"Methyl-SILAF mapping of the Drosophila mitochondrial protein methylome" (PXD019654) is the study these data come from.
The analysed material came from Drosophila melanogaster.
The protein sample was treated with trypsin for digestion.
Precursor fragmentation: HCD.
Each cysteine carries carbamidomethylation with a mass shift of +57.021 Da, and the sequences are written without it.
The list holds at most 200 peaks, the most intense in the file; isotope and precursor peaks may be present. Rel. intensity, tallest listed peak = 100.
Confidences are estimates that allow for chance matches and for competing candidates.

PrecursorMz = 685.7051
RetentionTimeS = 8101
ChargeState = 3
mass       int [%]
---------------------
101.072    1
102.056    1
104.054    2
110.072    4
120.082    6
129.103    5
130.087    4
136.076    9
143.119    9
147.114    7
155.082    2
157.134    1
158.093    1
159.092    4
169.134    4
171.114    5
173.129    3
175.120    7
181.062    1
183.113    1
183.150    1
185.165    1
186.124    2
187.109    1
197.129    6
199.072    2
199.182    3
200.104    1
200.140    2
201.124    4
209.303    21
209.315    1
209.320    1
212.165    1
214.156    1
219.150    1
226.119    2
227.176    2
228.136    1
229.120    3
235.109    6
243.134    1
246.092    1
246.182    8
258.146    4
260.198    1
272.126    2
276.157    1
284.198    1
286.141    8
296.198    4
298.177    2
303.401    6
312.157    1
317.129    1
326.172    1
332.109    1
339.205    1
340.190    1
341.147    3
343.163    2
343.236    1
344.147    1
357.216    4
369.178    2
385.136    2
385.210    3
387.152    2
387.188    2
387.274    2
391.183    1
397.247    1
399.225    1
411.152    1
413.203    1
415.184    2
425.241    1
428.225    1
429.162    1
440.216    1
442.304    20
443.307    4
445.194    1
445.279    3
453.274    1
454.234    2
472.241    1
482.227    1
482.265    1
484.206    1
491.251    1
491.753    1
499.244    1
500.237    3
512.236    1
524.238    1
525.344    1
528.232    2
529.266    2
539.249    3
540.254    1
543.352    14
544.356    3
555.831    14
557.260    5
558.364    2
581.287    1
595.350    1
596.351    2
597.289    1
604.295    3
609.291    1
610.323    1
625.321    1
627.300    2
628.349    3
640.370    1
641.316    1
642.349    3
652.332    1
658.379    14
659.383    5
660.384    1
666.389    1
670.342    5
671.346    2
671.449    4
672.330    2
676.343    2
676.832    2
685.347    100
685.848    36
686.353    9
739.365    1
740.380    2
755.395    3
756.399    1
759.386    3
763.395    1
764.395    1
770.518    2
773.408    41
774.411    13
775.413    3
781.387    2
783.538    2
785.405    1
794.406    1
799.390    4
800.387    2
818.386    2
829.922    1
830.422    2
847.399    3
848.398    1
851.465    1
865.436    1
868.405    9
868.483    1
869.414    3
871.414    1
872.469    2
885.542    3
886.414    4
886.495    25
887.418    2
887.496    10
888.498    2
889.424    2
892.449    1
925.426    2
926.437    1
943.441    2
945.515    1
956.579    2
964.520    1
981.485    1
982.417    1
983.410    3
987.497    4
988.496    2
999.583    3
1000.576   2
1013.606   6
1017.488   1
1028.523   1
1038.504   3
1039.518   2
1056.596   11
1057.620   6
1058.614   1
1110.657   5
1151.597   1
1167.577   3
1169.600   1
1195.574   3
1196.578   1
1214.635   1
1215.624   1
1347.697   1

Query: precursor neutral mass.
2054.093 Da, where the mass equals 3 times (m/z − 1.00728).

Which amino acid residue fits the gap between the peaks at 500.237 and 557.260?
They sit 57.023 apart, and that matches glycine (G) (residue mass 57.021).

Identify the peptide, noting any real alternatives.
IGDVDGIESLGLLDDTPVVK
Match confidence: very strong

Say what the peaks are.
[(102.056, "E immonium"), (129.103, "y1-H2O"), (130.087, "y1-NH3"), (143.119, "a2"), (147.114, "y1"), (169.134, "internal-PV-CO"), (171.114, "b2"), (173.129, "y3^2+"), (183.113, "internal-SL-H2O"), (197.129, "internal-PV"), (199.182, "internal-LL-CO"), (201.124, "internal-SL"), (227.176, "internal-LL"), (229.120, "internal-LD"), (243.134, "internal-IE"), (246.182, "y2"), (258.146, "a3"), (272.126, "internal-GDV"), (284.198, "internal-LGL"), (286.141, "b3"), (296.198, "internal-PVV"), (298.177, "internal-TPV"), (332.109, "internal-DDT"), (344.147, "internal-LDD"), (357.216, "a4"), (385.210, "b4"), (387.152, "internal-GDVD"), (387.188, "internal-GIES"), (397.247, "internal-TPVV"), (399.225, "internal-GLLD"), (413.203, "internal-DTPV"), (415.184, "internal-DGIE"), (429.162, "internal-DDTP"), (442.304, "y4"), (443.307, "y4 iso1"), (445.194, "internal-LDDT"), (472.241, "a5"), (482.227, "b5-H2O"), (500.237, "b5"), (525.344, "y5-H2O"), (529.266, "a6"), (539.249, "b6-H2O"), (540.254, "b6-H2O iso1"), (543.352, "y5"), (544.356, "y5 iso1"), (557.260, "b6"), (640.370, "y6-H2O"), (642.349, "a7"), (652.332, "b7-H2O"), (658.379, "y6"), (659.383, "y6 iso1"), (660.384, "y6 iso2"), (670.342, "b7"), (671.346, "b7 iso1"), (755.395, "y7-H2O"), (756.399, "y7-H2O iso1"), (773.408, "y7"), (774.411, "y7 iso1"), (775.413, "y7 iso2"), (799.390, "b8"), (800.387, "b8 iso1"), (868.405, "b9-H2O"), (868.483, "y8-H2O"), (869.414, "b9-H2O iso1"), (886.414, "b9"), (886.495, "y8"), (887.418, "b9 iso1"), (887.496, "y8 iso1"), (888.498, "y8 iso2"), (981.485, "b10-H2O"), (999.583, "y9"), (1056.596, "y10"), (1151.597, "b12-H2O"), (1169.600, "b12")]

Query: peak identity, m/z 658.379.
m/z 658.379 is identified as y6, representing the last 6 residues (DTPVVK), charge 1+.